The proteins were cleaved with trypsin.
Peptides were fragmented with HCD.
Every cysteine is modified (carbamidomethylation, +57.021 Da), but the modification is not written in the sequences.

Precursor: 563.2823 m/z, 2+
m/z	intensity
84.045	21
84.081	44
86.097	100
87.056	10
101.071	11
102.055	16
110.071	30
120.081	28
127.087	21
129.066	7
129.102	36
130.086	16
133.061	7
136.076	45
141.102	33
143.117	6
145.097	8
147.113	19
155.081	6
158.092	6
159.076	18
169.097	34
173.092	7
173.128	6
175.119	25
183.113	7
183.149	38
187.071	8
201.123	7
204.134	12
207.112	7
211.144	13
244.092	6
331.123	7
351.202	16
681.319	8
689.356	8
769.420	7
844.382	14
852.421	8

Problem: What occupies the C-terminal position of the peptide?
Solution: K, lysine.

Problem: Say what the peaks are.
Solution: 84.045 -> Imm-E-H2O, 84.081 -> Imm-K-NH3, 86.097 -> Imm-L/I, 87.056 -> Imm-N, 102.055 -> Imm-E, 120.081 -> Imm-F, 129.102 -> y1-H2O, 130.086 -> y1-NH3, 136.076 -> Imm-Y, 141.102 -> a2, 147.113 -> y1, 169.097 -> b2, 183.149 -> internal PI-CO, 204.134 -> y2, 211.144 -> internal PI, 244.092 -> internal NE, 331.123 -> internal SNE, 351.202 -> y3, 681.319 -> y6, 844.382 -> y7

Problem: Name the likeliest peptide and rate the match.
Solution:
1. APIYSNEFGK 99%

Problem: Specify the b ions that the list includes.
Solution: b2.

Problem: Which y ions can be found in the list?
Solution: y1, y2, y3, y6 and y7.

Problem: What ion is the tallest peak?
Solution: m/z 86.097 corresponds to Imm-L/I, i.e. the immonium ion of leucine or isoleucine.